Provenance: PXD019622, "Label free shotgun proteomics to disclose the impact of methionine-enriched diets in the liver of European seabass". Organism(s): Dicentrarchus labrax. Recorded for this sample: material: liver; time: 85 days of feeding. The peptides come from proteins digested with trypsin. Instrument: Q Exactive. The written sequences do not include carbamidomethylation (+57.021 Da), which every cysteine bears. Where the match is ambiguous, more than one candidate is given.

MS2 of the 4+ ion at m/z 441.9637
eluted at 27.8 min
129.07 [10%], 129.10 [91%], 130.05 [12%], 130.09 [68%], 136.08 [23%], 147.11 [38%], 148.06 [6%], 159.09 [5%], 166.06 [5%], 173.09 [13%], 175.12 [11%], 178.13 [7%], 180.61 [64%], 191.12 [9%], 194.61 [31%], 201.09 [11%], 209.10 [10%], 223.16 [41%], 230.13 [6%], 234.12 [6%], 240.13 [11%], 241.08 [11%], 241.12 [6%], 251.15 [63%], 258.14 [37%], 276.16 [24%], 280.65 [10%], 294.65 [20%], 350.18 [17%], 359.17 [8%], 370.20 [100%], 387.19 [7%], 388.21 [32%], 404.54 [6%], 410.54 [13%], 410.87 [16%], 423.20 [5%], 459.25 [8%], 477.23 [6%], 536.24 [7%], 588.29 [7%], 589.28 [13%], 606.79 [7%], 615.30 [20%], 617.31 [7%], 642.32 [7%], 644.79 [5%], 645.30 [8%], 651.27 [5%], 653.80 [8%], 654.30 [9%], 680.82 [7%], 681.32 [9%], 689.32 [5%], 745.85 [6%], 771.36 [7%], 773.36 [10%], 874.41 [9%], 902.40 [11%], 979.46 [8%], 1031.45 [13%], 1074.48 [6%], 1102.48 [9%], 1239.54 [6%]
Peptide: HLHAEEQLRDMEEK (secure)
Calculated monoisotopic mass: 1763.8261 Da
Mass error: -0.2 ppm
Cleavages seen: 11 of 13
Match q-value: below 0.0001
Source protein: Myosin-9 (LOC127357124, A0A8C4IEE6)
Neutral mass: 1763.826 Da
Residues whose order the peaks leave open: H1-L2, L8-R9
Peak annotations: 147.11 y1, 276.16 y2, 536.24 y4, 651.27 y5, 589.28 y9 2+, 653.80 y10 2+, 689.32 y11 2+, 251.15 b2, 388.21 b3, 194.61 b3 2+, 459.25 b4, 230.13 b4 2+, 588.29 b5, 294.65 b5 2+, 359.17 b6 2+, 423.20 b7 2+, 615.30 b10 2+, 410.54 b10 3+, 680.82 b11 2+, 129.10 y1-H2O, 130.09 y1-NH3, 258.14 y2-H2O, 387.19 y3-H2O, 644.79 y10-H2O 2+, 370.20 b3-H2O, 606.79 b10-NH3 2+, 223.16 a2, 173.09 AE-CO internal, 201.09 AE internal, 209.10 HA internal, 410.87 b10 3+ M+1, 654.30 y10 2+ M+1, 681.32 b11 2+ M+1